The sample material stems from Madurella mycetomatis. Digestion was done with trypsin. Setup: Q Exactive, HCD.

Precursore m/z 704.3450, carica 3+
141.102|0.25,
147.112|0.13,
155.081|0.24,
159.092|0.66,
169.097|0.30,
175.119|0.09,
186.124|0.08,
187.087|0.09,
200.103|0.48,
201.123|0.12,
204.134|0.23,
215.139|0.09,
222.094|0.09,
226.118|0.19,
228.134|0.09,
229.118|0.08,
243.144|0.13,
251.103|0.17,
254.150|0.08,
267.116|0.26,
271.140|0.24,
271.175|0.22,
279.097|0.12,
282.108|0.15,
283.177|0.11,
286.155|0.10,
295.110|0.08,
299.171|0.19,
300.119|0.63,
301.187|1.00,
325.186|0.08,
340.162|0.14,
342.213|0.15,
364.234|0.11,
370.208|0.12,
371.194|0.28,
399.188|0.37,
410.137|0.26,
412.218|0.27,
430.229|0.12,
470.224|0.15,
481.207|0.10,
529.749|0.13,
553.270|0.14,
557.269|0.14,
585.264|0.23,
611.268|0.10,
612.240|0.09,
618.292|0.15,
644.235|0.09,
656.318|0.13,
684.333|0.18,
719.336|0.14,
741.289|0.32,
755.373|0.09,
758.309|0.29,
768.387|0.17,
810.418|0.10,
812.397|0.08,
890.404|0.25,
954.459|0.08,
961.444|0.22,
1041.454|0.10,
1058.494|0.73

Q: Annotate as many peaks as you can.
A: {"147.112": "y1", "204.134": "y2", "301.187": "y3", "430.229": "y4", "618.292": "y6", "719.336": "y7", "890.404": "y9", "961.444": "y10", "1058.494": "y11", "529.749": "y11^2", "200.103": "b3", "299.171": "b4", "370.208": "b5", "768.387": "b9", "954.459": "b10", "186.124": "y2-H2O", "283.177": "y3-H2O", "412.218": "y4-H2O", "271.175": "a4", "342.213": "a5", "141.102": "internal AP-CO", "155.081": "internal PG", "169.097": "internal AP", "226.118": "internal PAG", "228.134": "internal GAV", "282.108": "internal PSD-H2O", "286.155": "internal VW", "300.119": "internal PSD", "325.186": "internal VPAG", "340.162": "internal PAGN", "399.188": "internal PSDV", "585.264": "internal PSDVW", "684.333": "internal PSDVWV", "159.092": "W immonium"}

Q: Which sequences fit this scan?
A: AGAVAPSDVWVPAGNTGMEPGK
Confidence: very strong, 99%

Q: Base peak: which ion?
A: Ion y3 is the peak at m/z 301.187: the last 3 residues (PGK), charge 1+.

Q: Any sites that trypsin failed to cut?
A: Missed sites: 0.

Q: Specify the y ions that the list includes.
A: y1, y2, y3, y4, y6, y7, y9, y10 and y11.

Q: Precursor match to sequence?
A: Error in ppm: -1.0 (calculated m/z 704.3457).